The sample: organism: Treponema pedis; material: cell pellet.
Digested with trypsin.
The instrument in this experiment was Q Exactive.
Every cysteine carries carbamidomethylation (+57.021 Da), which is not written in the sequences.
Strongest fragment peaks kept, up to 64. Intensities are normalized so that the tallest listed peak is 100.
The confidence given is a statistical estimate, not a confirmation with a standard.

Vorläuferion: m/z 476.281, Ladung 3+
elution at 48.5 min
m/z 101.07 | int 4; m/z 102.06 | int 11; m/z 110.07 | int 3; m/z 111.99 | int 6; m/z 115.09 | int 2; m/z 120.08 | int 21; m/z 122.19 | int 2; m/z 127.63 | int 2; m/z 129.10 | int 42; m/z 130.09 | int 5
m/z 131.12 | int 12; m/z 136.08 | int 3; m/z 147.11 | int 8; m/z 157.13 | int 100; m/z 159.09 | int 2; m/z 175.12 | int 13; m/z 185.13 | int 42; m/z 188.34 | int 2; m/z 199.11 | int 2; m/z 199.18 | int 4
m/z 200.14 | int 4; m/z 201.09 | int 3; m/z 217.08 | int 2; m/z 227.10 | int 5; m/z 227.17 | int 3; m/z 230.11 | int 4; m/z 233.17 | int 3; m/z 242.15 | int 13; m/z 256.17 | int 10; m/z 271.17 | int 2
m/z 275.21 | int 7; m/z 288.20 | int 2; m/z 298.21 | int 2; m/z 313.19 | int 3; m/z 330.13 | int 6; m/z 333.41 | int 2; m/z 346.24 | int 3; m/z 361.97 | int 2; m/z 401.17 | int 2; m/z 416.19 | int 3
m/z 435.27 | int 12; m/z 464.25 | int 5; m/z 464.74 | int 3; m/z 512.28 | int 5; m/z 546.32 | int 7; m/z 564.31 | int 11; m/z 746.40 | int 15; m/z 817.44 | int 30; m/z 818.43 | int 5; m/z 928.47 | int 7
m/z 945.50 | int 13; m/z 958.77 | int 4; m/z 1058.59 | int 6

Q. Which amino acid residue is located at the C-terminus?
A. Lysine (K)

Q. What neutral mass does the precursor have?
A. 1425.821 Da, the result of (m/z minus 1.00728) times 3.

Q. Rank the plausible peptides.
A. ALAILQAAEEAAKK
Confidence: high, 99%

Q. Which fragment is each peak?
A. 157.13 a2 | 185.13 b2 | 129.10 y1-H2O | 817.44 y8 | 746.40 y7 | 945.50 y9 | 242.15 internal LQ | 102.06 E immonium | 256.17 b3 | 147.11 y1 | 275.21 y2 | 928.47 y9-NH3 | 546.32 y5 | 330.13 internal AEE | 1058.59 y10 | 130.09 y1-NH3 | 464.25 y9-H2O^2 | 200.14 internal AK | 101.07 Q immonium | 199.18 internal IL-CO | 464.74 y9-NH3^2 | 227.17 internal IL | 201.09 internal AE | 313.19 internal LQA | 346.24 y3 | 271.17 internal AAK | 401.17 internal AAEE | 298.21 internal LAI

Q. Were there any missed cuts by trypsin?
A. It contains 1, located after K13.

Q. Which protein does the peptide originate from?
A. Citrate lyase subunit beta (citE, S6A8Z0, Treponema pedis), residues 236 to 249.

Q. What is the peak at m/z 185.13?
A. The peak at m/z 185.13 is b2: the first 2 residues (AL), charge 1+.